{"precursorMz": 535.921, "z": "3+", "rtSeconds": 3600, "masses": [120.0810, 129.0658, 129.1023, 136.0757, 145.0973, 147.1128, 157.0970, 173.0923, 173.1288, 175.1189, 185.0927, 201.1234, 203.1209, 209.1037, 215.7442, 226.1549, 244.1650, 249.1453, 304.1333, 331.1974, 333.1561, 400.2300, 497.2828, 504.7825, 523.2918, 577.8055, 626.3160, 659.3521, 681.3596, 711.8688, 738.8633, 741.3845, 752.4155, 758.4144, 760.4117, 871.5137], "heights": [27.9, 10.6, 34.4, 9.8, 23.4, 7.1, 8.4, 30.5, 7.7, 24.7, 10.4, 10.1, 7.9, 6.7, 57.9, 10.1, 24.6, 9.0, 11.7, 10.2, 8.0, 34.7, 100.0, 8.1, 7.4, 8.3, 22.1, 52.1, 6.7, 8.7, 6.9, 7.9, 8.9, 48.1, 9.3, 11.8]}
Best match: TAMVFGQMNEPPGAR, probable, 90%
Intensity explained: 41%
Backbone bonds with an ion: 5 of 14
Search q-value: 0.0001
From protein: ATP synthase subunit beta (atpD, P95789)
Protein positions: 208-222
Protein's organism: Streptococcus mutans
Precursor neutral mass: 1604.741 Da
Order not shown by the fragments: T1-A2, V4-E10, P12-A14
Fragment ions: 175.1189 (y1); 400.2300 (y4); 497.2828 (y5); 249.1453 (y5++); 173.0923 (b2); 304.1333 (b3); 145.0973 (a2); 129.0658 (int GA); 333.1561 (int FGQ); 120.0810 (imm F)

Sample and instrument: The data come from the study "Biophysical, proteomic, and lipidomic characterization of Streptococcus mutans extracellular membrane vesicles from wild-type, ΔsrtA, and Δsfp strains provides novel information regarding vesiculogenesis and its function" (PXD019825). Organism of origin: Streptococcus mutans serotype C. The peptides result from digestion with trypsin. Spectra from Q Exactive HF.